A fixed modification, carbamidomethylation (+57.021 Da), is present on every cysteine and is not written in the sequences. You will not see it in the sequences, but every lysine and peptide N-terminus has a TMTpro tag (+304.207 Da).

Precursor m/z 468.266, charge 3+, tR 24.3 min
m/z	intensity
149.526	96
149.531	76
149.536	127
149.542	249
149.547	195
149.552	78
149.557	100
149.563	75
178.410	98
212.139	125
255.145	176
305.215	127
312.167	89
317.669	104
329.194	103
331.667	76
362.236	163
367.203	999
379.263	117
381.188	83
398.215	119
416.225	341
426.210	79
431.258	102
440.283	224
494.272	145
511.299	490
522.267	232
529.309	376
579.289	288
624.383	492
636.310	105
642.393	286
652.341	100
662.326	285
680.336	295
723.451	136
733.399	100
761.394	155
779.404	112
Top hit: unidentified
Measured neutral mass: 1401.776 Da

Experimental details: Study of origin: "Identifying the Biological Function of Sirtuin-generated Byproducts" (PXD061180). Species of origin: Homo sapiens. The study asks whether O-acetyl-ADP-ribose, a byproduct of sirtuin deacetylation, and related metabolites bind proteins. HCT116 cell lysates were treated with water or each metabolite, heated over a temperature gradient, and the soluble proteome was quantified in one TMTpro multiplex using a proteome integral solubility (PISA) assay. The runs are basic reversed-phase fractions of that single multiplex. The sample: strain: HCT116; material: cell lysate; extract: soluble fraction after 48-58 °C heat gradient; multiplexed treatments: water control, O-acetyl-ADP-ribose, ADP-ribose, nicotinamide, NAD, AMP (1 mM each). The digesting enzyme was trypsin. The mass spectrometer used was Orbitrap Fusion Lumos, with HCD as the fragmentation method.